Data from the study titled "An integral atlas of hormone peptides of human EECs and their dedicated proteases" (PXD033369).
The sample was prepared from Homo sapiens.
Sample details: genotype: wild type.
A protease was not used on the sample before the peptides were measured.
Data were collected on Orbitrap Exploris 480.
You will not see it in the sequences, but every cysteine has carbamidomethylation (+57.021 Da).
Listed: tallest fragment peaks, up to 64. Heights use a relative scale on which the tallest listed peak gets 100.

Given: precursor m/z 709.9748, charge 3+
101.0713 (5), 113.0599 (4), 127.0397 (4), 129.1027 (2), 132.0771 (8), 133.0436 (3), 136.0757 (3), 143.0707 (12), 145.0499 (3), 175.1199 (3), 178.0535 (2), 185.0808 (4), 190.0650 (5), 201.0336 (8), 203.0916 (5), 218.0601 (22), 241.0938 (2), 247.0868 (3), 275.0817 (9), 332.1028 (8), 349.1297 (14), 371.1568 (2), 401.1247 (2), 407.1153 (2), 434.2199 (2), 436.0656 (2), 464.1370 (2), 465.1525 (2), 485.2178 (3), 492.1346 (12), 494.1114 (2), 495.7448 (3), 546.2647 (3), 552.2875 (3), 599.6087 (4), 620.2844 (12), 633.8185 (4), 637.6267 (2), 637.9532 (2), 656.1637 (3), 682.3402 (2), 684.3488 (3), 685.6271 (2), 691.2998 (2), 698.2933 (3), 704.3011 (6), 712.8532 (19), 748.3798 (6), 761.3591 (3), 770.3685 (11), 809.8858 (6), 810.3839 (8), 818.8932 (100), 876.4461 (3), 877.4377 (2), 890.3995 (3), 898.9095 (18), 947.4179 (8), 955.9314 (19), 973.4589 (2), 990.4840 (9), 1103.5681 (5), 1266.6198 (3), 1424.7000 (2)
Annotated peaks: y(14)²⁺ (818.8932), b(2) (218.0601), y(12)²⁺ (712.8532), y(16)²⁺ (955.9314), y(15)²⁺ (898.9095), b(4) (492.1346), y(5) (620.2844), y(13)²⁺ (770.3685), int. CN (275.0817), y(8) (990.4840), y(14)-NH3²⁺ (810.3839), y(16)-NH3²⁺ (947.4179), b(3) (332.1028), p-NH3³⁺ (704.3011), y(6) (748.3798), y(14)-H2O²⁺ (809.8858), y(9) (1103.5681), a(2) (190.0650), immonium Q (101.0713), y(10)²⁺ (633.8185), y(15)³⁺ (599.6087), y(10) (1266.6198), y(8)²⁺ (495.7448), y(7) (876.4461), y(15)-NH3²⁺ (890.3995), int. CN-CO (247.0868), y(1) (175.1199), immonium C(cam) (133.0436), y(11)²⁺ (684.3488), y(13)-H2O²⁺ (761.3591), y(9)²⁺ (552.2875), immonium Y (136.0757), a(4) (464.1370), y(3) (434.2199), int. PDGT (371.1568), y(16)³⁺ (637.6267), y(8)-NH3 (973.4589), y(12) (1424.7000)
Candidate: GCNCPDGTYLNQKGECVR (0.99)
Calculated monoisotopic mass: 2126.8932 Da
Intensity explained: 77%
Cleavages seen: 14 of 17
Protein: Mucin-6 (MUC6, Q6W4X9)
Location: 700-717
Measured neutral mass: 2126.903 Da
Order taken from the database: G1-C2, G14-E15, C16-V17